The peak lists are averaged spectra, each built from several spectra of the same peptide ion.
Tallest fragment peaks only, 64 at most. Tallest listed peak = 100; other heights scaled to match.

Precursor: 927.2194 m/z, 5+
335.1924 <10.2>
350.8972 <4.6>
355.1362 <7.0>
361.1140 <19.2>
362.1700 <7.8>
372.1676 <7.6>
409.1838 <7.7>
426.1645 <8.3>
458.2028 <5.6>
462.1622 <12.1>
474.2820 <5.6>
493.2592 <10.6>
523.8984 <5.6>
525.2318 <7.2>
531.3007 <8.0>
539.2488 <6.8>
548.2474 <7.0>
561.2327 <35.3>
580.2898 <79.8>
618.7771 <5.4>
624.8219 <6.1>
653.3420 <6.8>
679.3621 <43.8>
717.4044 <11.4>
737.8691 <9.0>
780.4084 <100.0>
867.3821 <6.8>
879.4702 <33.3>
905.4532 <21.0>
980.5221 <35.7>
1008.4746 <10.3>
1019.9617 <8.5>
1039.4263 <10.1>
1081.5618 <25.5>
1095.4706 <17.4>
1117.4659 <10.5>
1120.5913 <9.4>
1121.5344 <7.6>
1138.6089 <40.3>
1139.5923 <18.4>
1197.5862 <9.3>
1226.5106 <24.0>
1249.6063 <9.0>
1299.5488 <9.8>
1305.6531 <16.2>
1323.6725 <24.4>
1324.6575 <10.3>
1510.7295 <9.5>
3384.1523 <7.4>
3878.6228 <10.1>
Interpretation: VTNMDPADTATYYC(cam)ARDMIFN(deam)FYFDVWGQGTTVTVSSASTK
Conf.: 70%
Next best: VTNMDPADTATYYC(cam)ARDMIFNFYFDVWGQ(deam)GTTVTVSSASTK, probability 15%
Positional isomers that this scan does not fully resolve.
Ions assigned, taking the likeliest candidate: 780.4084 (y8); 580.2898 (y6); 679.3621 (y7); 1138.6089 (y12); 980.5221 (y10); 561.2327 (b5); 879.4702 (y9); 1081.5618 (y11); 1323.6725 (y14); 1226.5106 (b21++); 361.1140 (int. NMD); 1095.4706 (b19++); 1305.6531 (y14-H2O); 462.1622 (int. TNMD); 493.2592 (y5); 1117.4659 (b11); 1008.4746 (y19-H2O++); 1324.6575 (y14 M+1); 335.1924 (y3); 1120.5913 (y12-H2O); 1249.6063 (y13-NH3); 426.1645 (int. N(deam)FY); 362.1700 (int. FDV); 372.1676 (int. WGQ); 525.2318 (int. YFDV); 548.2474 (int. FDVW); 653.3420 (y14-H2O++); 624.8219 (y13-H2O++); 458.2028 (int. FYF)

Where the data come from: Method used for fragmentation: HCD.